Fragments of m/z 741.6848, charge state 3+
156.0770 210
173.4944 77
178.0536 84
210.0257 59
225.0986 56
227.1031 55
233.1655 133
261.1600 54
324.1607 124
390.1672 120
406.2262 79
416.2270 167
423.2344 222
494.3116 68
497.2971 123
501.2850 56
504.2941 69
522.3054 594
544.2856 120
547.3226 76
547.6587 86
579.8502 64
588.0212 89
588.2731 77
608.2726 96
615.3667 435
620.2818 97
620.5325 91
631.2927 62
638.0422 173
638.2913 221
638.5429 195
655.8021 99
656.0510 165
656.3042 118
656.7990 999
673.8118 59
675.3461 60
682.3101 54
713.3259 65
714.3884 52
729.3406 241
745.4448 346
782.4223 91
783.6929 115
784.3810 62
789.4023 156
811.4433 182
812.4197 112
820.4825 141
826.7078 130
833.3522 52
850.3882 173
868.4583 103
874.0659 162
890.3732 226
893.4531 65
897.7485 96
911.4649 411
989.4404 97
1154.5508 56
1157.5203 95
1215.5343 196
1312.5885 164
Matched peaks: y1 (156.0770), b2 (225.0986), int. EP (227.1031), int. PYE (390.1672), b4 (423.2344), a5 (494.3116), b5-18 (504.2941), b5 (522.3054), b10-18(2+) (544.2856), y11(2+) (608.2726), y5 (631.2927), y12(2+) (656.7990), b7 (782.4223), y7 (833.3522), y8 (890.3732), b8-18 (893.4531), b8 (911.4649), y9 (989.4404), y11 (1215.5343), y12 (1312.5885)
ID: HSVVVPYEPPEVGSDC[Carbamidomethyl]TTIH
Posterior probability: 99%
Mods: carbamidomethylation on C16
Monoisotopic mass: 2222.0314 Da
Mass error: +0.5 ppm
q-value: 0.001
Source protein: Cellular tumor antigen p53 (TP53, P04637)
Protein's organism: Homo sapiens
Neutral mass: 2222.033 Da

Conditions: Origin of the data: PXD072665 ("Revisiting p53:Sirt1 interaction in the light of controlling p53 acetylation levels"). Sample source (organism): Homo sapiens. Experimental condition: material: recombinant acetylated p53 with Sirt1; genotype: p53 wild type (tetrameric), acetylated by p300; treatment: Sirt1 deacetylation with NAD+; time: 0 min after Sirt1 addition; extract: ArgC digest. The method of fragmentation was HCD.